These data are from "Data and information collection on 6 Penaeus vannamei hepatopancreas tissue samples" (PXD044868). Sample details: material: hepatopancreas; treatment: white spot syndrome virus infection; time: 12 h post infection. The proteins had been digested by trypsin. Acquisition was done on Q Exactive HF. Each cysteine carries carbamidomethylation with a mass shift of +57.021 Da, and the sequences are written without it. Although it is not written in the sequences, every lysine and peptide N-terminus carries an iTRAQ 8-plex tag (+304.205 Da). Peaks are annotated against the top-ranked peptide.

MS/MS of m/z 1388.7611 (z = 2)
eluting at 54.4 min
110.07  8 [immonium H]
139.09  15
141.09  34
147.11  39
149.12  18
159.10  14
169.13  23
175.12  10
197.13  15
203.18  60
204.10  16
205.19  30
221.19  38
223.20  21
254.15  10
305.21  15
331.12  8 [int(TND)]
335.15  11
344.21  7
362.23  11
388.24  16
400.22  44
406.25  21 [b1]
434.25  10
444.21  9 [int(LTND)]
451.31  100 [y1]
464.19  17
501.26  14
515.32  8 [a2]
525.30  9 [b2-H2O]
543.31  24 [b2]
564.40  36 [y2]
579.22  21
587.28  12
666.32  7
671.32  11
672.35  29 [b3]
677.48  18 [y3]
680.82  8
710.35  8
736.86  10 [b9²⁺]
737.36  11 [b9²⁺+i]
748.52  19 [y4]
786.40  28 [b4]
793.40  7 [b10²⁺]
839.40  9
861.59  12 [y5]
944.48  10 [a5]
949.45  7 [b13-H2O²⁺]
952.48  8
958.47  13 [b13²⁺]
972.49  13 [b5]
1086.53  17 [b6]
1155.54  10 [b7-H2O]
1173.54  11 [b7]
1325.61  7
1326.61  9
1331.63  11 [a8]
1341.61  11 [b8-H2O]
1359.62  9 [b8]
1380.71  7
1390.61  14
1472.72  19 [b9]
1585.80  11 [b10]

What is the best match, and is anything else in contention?
* THENWNSWLLTNDIALIK (confidence 99%)

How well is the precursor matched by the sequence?
Theoretical m/z 1388.7657; mass error -3.3 ppm.

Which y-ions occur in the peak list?
y1, y2, y3, y4 and y5.